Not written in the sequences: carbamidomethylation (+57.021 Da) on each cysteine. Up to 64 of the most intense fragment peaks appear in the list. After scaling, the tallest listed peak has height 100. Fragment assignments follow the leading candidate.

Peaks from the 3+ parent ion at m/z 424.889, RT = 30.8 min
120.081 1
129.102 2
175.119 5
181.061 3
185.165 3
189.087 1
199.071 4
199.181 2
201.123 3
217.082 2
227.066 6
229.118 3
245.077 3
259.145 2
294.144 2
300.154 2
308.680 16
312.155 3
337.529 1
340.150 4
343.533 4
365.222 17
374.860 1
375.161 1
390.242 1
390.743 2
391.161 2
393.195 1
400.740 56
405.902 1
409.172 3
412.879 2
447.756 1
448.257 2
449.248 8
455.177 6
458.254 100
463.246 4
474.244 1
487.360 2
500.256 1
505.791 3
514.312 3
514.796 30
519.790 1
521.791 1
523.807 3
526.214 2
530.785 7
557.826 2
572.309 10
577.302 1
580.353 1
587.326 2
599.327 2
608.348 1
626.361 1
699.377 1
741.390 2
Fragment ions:
  175.119 y1 +R
  259.145 y4^2+ +ARD
  308.680 y5^2+ +V
  365.222 y6^2+ +I
  400.740 y7^2+ +A
  458.254 y8^2+ +D
  514.796 y9^2+ +L
  343.533 y9^3+
  572.309 y10^2+ +D
  245.077 b2 +ED
  500.256 y4-NH3
  599.327 y5-NH3
  449.248 y8-H2O^2+
  505.791 y9-H2O^2+
  227.066 b2-H2O
  340.150 b3-H2O
  455.177 b4-H2O
  526.214 b5-H2O
  217.082 a2
  201.123 internal DL-CO
  229.118 internal DL
  300.154 internal LDA
Candidate sequences:
  EDLDAIVARDR 99%
Modifications: none
Stretches of unproven order: A8-D10

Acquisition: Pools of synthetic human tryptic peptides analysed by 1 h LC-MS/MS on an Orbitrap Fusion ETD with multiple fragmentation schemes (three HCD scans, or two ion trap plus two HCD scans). Conditions of this sample: run type: standard. Fragmentation technique: HCD. The sample consists of synthetic peptides.